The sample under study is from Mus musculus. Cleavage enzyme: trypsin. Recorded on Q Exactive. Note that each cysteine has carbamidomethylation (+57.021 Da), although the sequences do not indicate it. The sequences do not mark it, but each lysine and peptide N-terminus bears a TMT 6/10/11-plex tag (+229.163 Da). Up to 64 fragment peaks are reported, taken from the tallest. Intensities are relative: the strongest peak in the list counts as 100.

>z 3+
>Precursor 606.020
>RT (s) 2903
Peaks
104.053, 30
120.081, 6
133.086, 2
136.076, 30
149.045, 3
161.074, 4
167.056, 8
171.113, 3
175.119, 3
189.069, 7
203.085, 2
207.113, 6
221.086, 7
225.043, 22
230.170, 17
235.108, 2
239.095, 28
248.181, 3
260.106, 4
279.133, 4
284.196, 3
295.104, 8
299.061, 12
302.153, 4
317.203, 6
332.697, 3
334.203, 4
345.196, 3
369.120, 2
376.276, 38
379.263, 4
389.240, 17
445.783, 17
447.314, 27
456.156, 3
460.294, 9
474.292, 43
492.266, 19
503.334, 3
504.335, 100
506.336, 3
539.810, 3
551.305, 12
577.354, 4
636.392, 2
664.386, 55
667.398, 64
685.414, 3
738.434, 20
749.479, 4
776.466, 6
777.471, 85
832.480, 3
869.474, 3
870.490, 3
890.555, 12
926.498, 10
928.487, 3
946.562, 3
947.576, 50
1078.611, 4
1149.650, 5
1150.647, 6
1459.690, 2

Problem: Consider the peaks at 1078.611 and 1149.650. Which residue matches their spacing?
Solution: That is a gap of 71.039, so it matches alanine (A) (residue mass 71.037).

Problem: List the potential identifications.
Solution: YSALIIGMAYGAK
ID confidence: almost certain, 98%

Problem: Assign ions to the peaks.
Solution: 104.05 -> Imm-M, 136.08 -> Imm-Y, 161.07 -> int GM-CO, 171.11 -> int IG, 189.07 -> int GM, 203.09 -> int MA, 207.11 -> int AY-CO, 230.17 -> cleaved tag, 235.11 -> int AY, 260.11 -> int GMA, 284.20 -> int IIG, 302.15 -> int IGM, 334.20 -> y4^2, 376.28 -> y1, 447.31 -> y2, 504.34 -> y3, 551.31 -> b3, 636.39 -> a4, 664.39 -> b4, 667.40 -> y4, 738.43 -> y5, 749.48 -> a5, 777.47 -> b5, 869.47 -> y6, 890.56 -> b6, 926.50 -> y7, 947.58 -> b7, 1078.61 -> b8, 1149.65 -> b9, 1150.65 -> b9 iso1

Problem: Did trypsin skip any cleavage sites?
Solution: None were missed.

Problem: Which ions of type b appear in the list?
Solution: b3, b4, b5, b6, b7, b8 and b9.

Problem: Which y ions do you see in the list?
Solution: y1, y2, y3, y4, y5, y6 and y7.